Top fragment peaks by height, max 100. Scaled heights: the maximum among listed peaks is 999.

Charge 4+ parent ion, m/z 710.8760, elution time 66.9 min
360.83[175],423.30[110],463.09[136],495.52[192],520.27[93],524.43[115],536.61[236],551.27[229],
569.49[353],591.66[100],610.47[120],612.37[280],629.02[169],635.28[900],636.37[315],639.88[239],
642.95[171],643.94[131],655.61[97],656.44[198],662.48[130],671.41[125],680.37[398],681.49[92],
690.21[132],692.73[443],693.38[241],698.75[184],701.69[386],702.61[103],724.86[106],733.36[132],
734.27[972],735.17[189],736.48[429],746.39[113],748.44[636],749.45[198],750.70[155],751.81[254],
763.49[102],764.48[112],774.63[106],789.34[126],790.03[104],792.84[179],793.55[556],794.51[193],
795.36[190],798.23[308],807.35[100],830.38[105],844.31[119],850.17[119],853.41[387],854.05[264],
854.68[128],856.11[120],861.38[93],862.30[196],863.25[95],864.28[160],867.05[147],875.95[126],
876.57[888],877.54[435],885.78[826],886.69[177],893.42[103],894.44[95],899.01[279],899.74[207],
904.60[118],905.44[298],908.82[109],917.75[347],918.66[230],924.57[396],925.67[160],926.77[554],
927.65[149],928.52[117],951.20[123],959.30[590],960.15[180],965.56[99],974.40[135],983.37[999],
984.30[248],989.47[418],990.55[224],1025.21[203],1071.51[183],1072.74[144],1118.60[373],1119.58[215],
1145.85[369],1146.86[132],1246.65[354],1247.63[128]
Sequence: SRFEDIQLEQKPLGQFMLEKFEK
Assignment confidence: 0.99
Calculated mass: 2839.4579 Da
Share of listed intensity explained: 51%
Cleavages seen: 15 of 22
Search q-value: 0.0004
Neutral mass: 2839.475 Da
Order not fixed by the main ion series: S1-E4, L13-Q15, F21-K23
Fragment matches:
423.30,y3
495.52,b8^2+
520.27,b4
551.27,y4
635.28,b5
636.37,b5 iso1
680.37,y5
681.49,y5 iso1
734.27,y12^2+
736.48,b12^2+
748.44,b6
749.45,b6 iso1
793.55,y6
794.51,y6 iso1
798.23,y13^2+
862.30,y14^2+
876.57,b7 or b15-H2O^2+
885.78,b15^2+
924.57,y7
925.67,y7 iso1
926.77,y15^2+
959.30,b16^2+
983.37,y16^2+
989.47,b8
990.55,b8 iso1
1071.51,y8
1118.60,b9
1119.58,b9 iso1
1145.85,b19^2+
1246.65,b10
1247.63,b10 iso1

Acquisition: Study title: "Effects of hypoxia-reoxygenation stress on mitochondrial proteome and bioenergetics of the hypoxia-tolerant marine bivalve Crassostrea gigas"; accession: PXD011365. Sample: Magallana gigas. Sample conditions: material: gill mitochondria. The protease here was trypsin. Fragmented by CID. The fragment scans are low resolution (about ±0.5 m/z).